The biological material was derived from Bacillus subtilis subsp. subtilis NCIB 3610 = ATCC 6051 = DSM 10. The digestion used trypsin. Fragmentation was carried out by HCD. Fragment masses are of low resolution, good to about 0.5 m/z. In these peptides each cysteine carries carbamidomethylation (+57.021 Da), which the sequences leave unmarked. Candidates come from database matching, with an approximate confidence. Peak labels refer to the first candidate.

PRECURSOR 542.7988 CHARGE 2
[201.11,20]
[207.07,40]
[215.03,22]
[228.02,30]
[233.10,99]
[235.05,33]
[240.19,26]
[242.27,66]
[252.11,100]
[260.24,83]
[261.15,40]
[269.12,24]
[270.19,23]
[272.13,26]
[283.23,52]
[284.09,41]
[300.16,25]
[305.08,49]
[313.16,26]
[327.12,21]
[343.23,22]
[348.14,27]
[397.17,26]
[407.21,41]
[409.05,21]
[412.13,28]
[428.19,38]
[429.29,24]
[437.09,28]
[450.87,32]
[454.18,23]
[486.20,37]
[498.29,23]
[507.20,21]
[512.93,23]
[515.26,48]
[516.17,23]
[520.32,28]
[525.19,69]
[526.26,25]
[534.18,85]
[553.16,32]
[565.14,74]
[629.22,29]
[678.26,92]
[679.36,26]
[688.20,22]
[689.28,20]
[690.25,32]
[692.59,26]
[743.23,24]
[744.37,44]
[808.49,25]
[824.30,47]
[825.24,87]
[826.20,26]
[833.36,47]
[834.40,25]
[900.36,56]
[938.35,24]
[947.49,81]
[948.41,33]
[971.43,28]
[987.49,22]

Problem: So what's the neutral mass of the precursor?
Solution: Computed: 1083.583 Da. Method: (m/z − 1.00728) × 2.

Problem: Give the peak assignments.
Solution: 260.24 [y2 +LK], 407.21 [y3 +F], 520.32 [y4 +L], 833.36 [y7 +GQQ], 947.49 [y8 +N], 252.11 [b2 +HN], 437.09 [b4 +GQ], 565.14 [b5 +Q], 678.26 [b6 +L], 825.24 [b7 +F], 938.35 [b8 +L], 235.05 [b2-17], 679.36 [b6 13C], 826.20 [b7 13C], 834.40 [y7 13C], 948.41 [y8 13C]

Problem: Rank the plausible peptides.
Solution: HNGQQLFLK (prob. 99%)

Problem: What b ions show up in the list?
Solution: b2, b4, b5, b6, b7 and b8.

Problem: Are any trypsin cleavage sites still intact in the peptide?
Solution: There are none.

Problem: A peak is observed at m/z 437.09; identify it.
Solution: m/z 437.09 is due to b4, that is, the first 4 residues (HNGQ), charge 1+.

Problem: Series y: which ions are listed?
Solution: y2, y3, y4, y7 and y8.